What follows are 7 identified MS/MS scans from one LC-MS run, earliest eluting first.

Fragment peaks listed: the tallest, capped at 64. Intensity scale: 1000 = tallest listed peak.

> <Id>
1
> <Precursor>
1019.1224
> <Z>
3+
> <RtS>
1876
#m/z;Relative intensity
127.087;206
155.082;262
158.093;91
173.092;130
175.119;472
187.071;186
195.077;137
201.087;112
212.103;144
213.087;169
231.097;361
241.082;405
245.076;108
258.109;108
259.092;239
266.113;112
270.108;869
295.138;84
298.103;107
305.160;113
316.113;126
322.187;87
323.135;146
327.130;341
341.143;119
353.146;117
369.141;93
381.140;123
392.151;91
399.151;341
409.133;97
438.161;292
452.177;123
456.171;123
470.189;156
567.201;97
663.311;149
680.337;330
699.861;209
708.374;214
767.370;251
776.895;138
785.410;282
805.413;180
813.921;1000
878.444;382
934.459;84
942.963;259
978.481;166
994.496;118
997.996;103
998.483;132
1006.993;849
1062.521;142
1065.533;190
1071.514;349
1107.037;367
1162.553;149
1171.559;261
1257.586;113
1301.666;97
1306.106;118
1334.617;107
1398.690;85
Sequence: EEEGPGDEAEGAEEGPGPPRANLSPSSSFR (confident)
Elemental formula: C126H191N37O52; Cleavages seen: 20 of 29
Assigned peaks: 813.921 -> y16 2+; 270.108 -> PGD internal; 1006.993 -> y20 2+; 175.119 -> y1; 241.082 -> b2-H2O; 878.444 -> y17 2+; 1107.037 -> y22 2+; 231.097 -> a2; 1071.514 -> y21 2+; 327.130 -> GPGD internal; 399.151 -> PGDE internal; 680.337 -> y6; 785.410 -> y15 2+; 155.082 -> GP internal; 1171.559 -> y23 2+; 942.963 -> y18 2+; 767.370 -> y7; 259.092 -> b2; 708.374 -> y13 2+; 699.861 -> y13-NH3 2+; 127.087 -> GP-CO internal; 1065.533 -> y10; 187.071 -> EG internal; 805.413 -> y16-NH3 2+; 978.481 -> y19 2+; 470.189 -> PGDEA internal; 1162.553 -> y23-H2O 2+; 663.311 -> y6-NH3; 212.103 -> GPG internal; 776.895 -> y15-NH3 2+; 998.483 -> y20-NH3 2+; 173.092 -> EA-CO internal; 316.113 -> EEG internal; 341.143 -> EGPG internal; 1306.106 -> y26 2+; 994.496 -> y9; 1257.586 -> y25 2+; 305.160 -> y2-NH3; 201.087 -> EA internal; 245.076 -> DE internal; 258.109 -> AEG internal; 298.103 -> EEG-H2O internal; 1334.617 -> y27 2+; 997.996 -> y20-H2O 2+; 1301.666 -> y12-NH3; 158.093 -> y1-NH3; 322.187 -> y2; 934.459 -> y18-NH3 2+

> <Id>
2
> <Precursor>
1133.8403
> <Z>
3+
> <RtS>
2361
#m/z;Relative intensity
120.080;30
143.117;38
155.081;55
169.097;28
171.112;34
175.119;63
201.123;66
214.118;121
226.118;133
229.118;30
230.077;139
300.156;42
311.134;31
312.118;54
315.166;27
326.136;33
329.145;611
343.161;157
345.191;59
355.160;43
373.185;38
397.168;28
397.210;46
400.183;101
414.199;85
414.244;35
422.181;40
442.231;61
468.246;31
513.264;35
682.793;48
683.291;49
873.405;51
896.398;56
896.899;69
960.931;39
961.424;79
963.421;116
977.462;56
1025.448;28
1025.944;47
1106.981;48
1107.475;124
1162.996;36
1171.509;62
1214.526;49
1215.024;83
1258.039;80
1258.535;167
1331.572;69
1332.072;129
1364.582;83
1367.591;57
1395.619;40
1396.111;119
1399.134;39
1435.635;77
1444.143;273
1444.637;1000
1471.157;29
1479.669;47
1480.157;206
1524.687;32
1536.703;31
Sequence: VNDIAPGAFSSQYEEALQDEEESPSQRC(+57.02)SR (confident)
Elemental formula: C140H215N41O56S; Cleavages seen: 16 of 29
Assigned peaks: 329.145 -> b3; 1444.143 -> y25 2+; 1258.535 -> y21 2+ isotope; 343.161 -> NDI internal; 226.118 -> APG internal; 1332.072 -> y22 2+ isotope; 1107.475 -> y18 2+ isotope; 214.118 -> b2; 1396.111 -> y24 2+ isotope; 400.183 -> SPSQ internal; 414.199 -> NDIA internal; 1215.024 -> y20 2+ isotope; 1364.582 -> y11; 1258.039 -> y21 2+; 961.424 -> y16 2+ isotope; 1435.635 -> y25-NH3 2+; 1331.572 -> y22 2+; 896.899 -> y15 2+ isotope; 175.119 -> y1; 442.231 -> b4; 977.462 -> y8; 896.398 -> y15 2+; 312.118 -> b3-NH3; 873.405 -> y7-NH3; 1214.526 -> y20 2+; 683.291 -> y11 2+ isotope; 682.793 -> y11 2+; 1106.981 -> y18 2+; 1479.669 -> b14; 1025.944 -> y17 2+ isotope; 397.210 -> DIAP internal; 300.156 -> DIA internal; 422.181 -> y3; 1395.619 -> y24 2+; 960.931 -> y16 2+; 373.185 -> PGAF internal; 513.264 -> b5; 311.134 -> b3-H2O; 120.080 -> imm. F; 1471.157 -> y26-NH3 2+; 1025.448 -> y17 2+

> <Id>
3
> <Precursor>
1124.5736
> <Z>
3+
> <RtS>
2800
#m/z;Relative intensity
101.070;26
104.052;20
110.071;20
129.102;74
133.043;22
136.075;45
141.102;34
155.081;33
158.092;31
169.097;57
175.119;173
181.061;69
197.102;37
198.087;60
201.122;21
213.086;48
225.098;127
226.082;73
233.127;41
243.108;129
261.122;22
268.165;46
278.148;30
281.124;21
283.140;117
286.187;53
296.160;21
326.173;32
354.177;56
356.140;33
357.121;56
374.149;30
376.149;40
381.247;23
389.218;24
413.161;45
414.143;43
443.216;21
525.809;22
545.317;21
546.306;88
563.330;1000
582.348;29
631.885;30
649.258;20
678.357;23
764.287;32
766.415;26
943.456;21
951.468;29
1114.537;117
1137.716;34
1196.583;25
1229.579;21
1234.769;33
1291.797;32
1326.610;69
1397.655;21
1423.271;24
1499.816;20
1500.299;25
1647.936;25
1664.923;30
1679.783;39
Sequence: QNMGPPTFLARPGLLVPANAPDYC(+57.02)IDPYKR (fairly confident)
Elemental formula: C152H235N41O42S2; Cleavages seen: 10 of 29
Assigned peaks: 563.330 -> y4; 175.119 -> y1; 243.108 -> b2; 225.098 -> b2-H2O; 1114.537 -> y8; 283.140 -> PAN internal; 546.306 -> y4-NH3; 226.082 -> b2-NH3; 1326.610 -> y10; 169.097 -> PA internal; 357.121 -> b3-NH3; 354.177 -> PANA internal; 286.187 -> y2-NH3; 213.086 -> PD internal; 268.165 -> PGL internal; 413.161 -> b4-H2O; 136.075 -> imm. Y; 414.143 -> b4-NH3; 233.127 -> PY-CO internal; 376.149 -> PDY internal; 1679.783 -> y14; 141.102 -> PA-CO internal; 356.140 -> b3-H2O; 155.081 -> GP internal; 326.173 -> IDP internal; 764.287 -> PDYC(+57.02)ID internal; 158.092 -> y1-NH3; 374.149 -> b3; 278.148 -> PPT-H2O internal; 951.468 -> y7; 101.070 -> a1; 1196.583 -> b11-NH3; 389.218 -> PYK internal; 381.247 -> PGLL internal; 678.357 -> y5; 133.043 -> imm. C(cam); 261.122 -> PY internal; 296.160 -> PPT internal; 1397.655 -> y11; 545.317 -> y4-H2O; 104.052 -> imm. M

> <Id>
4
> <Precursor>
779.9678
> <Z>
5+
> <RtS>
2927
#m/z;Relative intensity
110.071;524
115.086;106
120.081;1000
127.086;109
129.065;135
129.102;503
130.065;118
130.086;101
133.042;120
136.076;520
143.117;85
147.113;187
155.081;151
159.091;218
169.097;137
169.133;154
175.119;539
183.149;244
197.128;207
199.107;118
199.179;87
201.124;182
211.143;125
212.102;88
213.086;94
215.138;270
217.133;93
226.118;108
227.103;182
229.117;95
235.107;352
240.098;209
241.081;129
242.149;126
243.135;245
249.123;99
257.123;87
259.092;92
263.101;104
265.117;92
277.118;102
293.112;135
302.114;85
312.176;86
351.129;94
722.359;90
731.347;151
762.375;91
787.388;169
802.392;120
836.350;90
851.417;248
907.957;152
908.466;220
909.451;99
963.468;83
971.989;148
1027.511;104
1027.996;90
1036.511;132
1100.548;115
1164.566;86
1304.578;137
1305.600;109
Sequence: LEYEWDLVDFEEEQQQLQLRPEFEAMC(+57.02)KHR (fairly confident)
Elemental formula: C172H255N45O55S2; Cleavages seen: 12 of 29
Assigned peaks: 120.081 -> imm. F; 175.119 -> y1; 110.071 -> imm. H; 136.076 -> imm. Y; 235.107 -> DF-CO internal; 215.138 -> a2; 851.417 -> y13 2+; 243.135 -> b2; 908.466 -> y14 2+ isotope; 159.091 -> imm. W; 227.103 -> PE internal; 201.124 -> DL-CO internal; 787.388 -> y12 2+; 907.957 -> y14 2+; 731.347 -> y5; 971.989 -> y15 2+; 1304.578 -> y10; 293.112 -> EY internal; 241.081 -> EE-H2O internal; 242.149 -> QL internal; 802.392 -> y6; 133.042 -> imm. C(cam); 199.107 -> PE-CO internal; 263.101 -> DF internal; 1027.511 -> y16-NH3 2+; 277.118 -> FE internal; 249.123 -> FE-CO internal; 229.117 -> DL internal; 265.117 -> EY-CO internal; 259.092 -> EE internal; 836.350 -> b6; 257.123 -> QQ internal; 312.176 -> y2; 1164.566 -> y18 2+; 302.114 -> WD internal; 963.468 -> y15-NH3 2+

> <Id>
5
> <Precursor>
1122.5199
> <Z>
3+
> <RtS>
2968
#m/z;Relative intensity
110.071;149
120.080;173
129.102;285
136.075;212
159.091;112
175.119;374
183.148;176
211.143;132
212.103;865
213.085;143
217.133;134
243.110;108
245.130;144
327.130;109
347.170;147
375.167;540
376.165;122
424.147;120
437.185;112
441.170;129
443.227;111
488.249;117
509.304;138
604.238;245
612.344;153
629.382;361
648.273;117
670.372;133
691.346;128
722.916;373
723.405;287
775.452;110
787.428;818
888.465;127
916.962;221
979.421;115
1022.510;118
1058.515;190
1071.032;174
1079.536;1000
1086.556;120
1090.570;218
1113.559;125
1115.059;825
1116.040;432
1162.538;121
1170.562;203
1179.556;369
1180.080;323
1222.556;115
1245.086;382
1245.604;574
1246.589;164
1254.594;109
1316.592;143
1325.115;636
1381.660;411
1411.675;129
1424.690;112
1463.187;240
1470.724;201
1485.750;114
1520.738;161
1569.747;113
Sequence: NDPNYLC(+57.02)MEAPNNGSDEPTRGSGLFPPLFR (fairly confident)
Elemental formula: C145H217N41O48S2; Cleavages seen: 13 of 29
Assigned peaks: 1079.536 -> y20 2+; 212.103 -> PN internal; 1115.059 -> y21 2+; 787.428 -> y14 2+; 1325.115 -> y24 2+; 375.167 -> PNY internal; 1381.660 -> y25 2+; 1245.086 -> y23 2+; 175.119 -> y1; 722.916 -> y13 2+; 629.382 -> y5; 604.238 -> b5; 1463.187 -> y26 2+; 916.962 -> y17 2+; 136.075 -> imm. Y; 1170.562 -> y22-H2O 2+; 183.148 -> PL-CO internal; 1071.032 -> y20-NH3 2+; 120.080 -> imm. F; 612.344 -> y5-NH3; 245.130 -> FP internal; 1316.592 -> y24-NH3 2+; 213.085 -> DP internal; 217.133 -> FP-CO internal; 211.143 -> PL internal; 441.170 -> b4; 888.465 -> y16 2+; 424.147 -> b4-NH3; 1022.510 -> y19-NH3 2+; 488.249 -> PNYL internal; 437.185 -> YLC(+57.02) internal; 327.130 -> b3

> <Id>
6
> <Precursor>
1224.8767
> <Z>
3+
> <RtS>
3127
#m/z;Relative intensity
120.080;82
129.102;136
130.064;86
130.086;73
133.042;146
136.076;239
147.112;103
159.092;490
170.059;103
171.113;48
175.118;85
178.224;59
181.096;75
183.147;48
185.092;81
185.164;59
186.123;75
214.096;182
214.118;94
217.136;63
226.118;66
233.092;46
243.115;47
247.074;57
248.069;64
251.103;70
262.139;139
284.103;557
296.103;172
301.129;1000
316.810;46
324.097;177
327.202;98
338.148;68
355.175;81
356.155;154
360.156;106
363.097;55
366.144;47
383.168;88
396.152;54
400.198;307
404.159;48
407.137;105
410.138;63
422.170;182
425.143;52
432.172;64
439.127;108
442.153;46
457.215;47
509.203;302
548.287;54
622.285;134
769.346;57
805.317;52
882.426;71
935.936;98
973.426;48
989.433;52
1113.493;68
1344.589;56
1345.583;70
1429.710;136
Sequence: WNVLMDYC(+57.02)YTTPSGNPNDDIRYDLFLSC(+57.02)DK (fairly confident)
Elemental formula: C161H234N40O53S3; Cleavages seen: 12 of 29
Assigned peaks: 301.129 -> b2; 284.103 -> b2-NH3; 159.092 -> imm. W; 400.198 -> b3; 509.203 -> y4; 136.076 -> imm. Y; 422.170 -> y3; 356.155 -> PSGN internal; 133.042 -> imm. C(cam); 262.139 -> y2; 1429.710 -> y11; 129.102 -> y1-H2O; 622.285 -> y5; 439.127 -> DYC(+57.02) internal; 360.156 -> LMD internal; 147.112 -> y1; 327.202 -> NVL internal; 935.936 -> y15 2+; 214.118 -> NV internal; 383.168 -> b3-NH3; 120.080 -> imm. F; 185.092 -> PS internal; 186.123 -> NV-CO internal; 130.086 -> y1-NH3; 882.426 -> y7; 1113.493 -> y19 2+; 248.069 -> SC(+57.02) internal; 410.138 -> MDY internal; 247.074 -> MD internal; 769.346 -> y6; 363.097 -> SC(+57.02)D internal; 404.159 -> y3-H2O; 442.153 -> PNDD internal

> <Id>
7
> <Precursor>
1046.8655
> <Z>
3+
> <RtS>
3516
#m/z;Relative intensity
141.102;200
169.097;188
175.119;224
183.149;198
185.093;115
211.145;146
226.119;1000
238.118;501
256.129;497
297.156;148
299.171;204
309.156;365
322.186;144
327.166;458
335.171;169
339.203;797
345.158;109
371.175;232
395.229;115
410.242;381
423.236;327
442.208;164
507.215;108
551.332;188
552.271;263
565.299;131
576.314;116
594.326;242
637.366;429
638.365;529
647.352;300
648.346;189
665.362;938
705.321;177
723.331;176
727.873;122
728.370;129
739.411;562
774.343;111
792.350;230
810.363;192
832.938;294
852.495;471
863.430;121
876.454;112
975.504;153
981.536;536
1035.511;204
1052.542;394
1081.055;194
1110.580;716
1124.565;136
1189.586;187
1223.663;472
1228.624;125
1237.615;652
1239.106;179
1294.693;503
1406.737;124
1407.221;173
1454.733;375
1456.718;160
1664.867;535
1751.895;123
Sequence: APSAPQLPESGPGPTSPLC(+57.02)ALEELTSKTFR (confident)
Elemental formula: C137H220N36O46S; Cleavages seen: 22 of 29
Assigned peaks: 226.119 -> PQ internal; 665.362 -> b7; 339.203 -> PQL internal; 1110.580 -> y9; 1237.615 -> y23 2+; 739.411 -> y6; 981.536 -> y8; 1664.867 -> y14; 638.365 -> y5; 1294.693 -> y11; 238.118 -> b3-H2O; 256.129 -> b3; 1223.663 -> y10; 852.495 -> y7; 327.166 -> b4; 637.366 -> a7; 1052.542 -> y19 2+; 410.242 -> APQL internal; 1454.733 -> y12; 309.156 -> b4-H2O; 423.236 -> y3; 647.352 -> b7-H2O; 832.938 -> y14 2+; 594.326 -> PSAPQL internal; 371.175 -> PLC(+57.02) internal; 175.119 -> y1; 1035.511 -> b11; 299.171 -> a4; 141.102 -> a2; 183.149 -> LP-CO internal; 1081.055 -> y20 2+; 169.097 -> b2; 551.332 -> y4; 1189.586 -> b13; 1456.718 -> b16-H2O; 975.504 -> y17 2+; 297.156 -> APQ internal; 211.145 -> LP internal; 322.186 -> y2; 1124.565 -> y21 2+; 565.299 -> PQLPE internal; 728.370 -> y12 2+ isotope; 1751.895 -> y15; 727.873 -> y12 2+; 185.093 -> PS internal; 876.454 -> y15 2+; 345.158 -> LC(+57.02)A internal

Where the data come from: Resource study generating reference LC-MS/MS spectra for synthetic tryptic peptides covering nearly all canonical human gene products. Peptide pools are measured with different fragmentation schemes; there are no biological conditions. Recorded for this sample: run type: standard. The data were collected using HCD fragmentation. These are synthetic peptides, not a digest.